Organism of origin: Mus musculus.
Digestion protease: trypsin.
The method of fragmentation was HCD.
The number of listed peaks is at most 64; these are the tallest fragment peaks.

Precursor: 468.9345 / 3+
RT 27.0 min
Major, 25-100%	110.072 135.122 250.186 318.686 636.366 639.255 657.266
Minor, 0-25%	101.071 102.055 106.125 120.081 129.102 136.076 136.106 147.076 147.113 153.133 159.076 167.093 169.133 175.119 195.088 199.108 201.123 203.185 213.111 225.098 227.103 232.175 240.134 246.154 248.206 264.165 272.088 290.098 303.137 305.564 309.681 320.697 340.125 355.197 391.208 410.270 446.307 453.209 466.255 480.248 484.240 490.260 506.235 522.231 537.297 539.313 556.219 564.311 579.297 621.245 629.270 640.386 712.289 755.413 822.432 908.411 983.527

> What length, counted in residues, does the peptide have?
Residue count: 13.

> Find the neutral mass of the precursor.
From (m/z − 1.00728) × 3 we get 1403.782 Da.

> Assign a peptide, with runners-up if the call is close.
K[+6.0201]ISSDLDGHPVPK[+6.0201]
Est. probability: 0.99
Next best: none found

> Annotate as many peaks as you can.
110.072: imm(H)
135.122: y1-18
136.106: y1-17
153.133: y1
232.175: y2-18
248.206: b2
250.186: y2
272.088: internal SSD-18
290.098: internal SSD
320.697: y6^2+
391.208: internal GHPV
446.307: y4
480.248: b9^2+
537.297: b5
579.297: y11^2+
640.386: y6
755.413: y7
822.432: b8
983.527: y9